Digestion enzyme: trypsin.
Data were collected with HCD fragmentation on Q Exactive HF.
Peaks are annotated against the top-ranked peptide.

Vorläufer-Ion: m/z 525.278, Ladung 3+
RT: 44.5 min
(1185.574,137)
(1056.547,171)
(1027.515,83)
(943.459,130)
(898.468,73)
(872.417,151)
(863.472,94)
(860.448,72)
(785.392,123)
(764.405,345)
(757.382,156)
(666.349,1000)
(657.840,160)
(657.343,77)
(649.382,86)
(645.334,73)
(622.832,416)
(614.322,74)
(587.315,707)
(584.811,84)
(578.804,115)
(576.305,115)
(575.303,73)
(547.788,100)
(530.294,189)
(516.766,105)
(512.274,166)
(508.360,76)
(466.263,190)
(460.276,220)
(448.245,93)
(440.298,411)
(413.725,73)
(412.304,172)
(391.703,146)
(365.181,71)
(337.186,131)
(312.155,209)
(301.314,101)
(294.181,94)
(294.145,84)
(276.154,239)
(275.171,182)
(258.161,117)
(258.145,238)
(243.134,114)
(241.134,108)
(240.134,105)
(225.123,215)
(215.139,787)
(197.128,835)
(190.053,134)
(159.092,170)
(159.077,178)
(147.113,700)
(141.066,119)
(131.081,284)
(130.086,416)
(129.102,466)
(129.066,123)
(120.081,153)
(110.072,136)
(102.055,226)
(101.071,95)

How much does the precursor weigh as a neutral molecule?
From (m/z − 1.00728) × 3 we get 1572.812 Da.

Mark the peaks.
147.113 → y1 +K
276.154 → y2 +E
460.276 → y4 +AL
575.303 → y5 +D
466.263 → y8++ +SRI
530.294 → y9++ +Q
587.315 → y10++ +N
622.832 → y11++ +A
666.349 → y12++ +S
243.134 → b2 +EL
1185.574 → b11
129.102 → y1-H2O
130.086 → y1-NH3
258.145 → y2-H2O
578.804 → y10-NH3++
614.322 → y11-NH3++
657.343 → y12-H2O++
657.840 → y12-NH3++
225.123 → b2-H2O
312.155 → b3-H2O
102.055 → a1
215.139 → a2
131.081 → internal-SA-CO
141.066 → internal-SA-H2O
159.077 → internal-SA
101.071 → Imm-Q

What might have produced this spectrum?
{"ELSANQSRIDALEK": 0.99}

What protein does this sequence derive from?
Spectrin alpha chain, non-erythrocytic 1 (Sptan1, P16546), residues 620 to 633.

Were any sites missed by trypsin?
The enzyme failed to cut after R8, giving a count of 1.

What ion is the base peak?
The peak at m/z 666.349 is the ion y12++, which here means the last 12 residues (SANQSRIDALEK), charge 2+.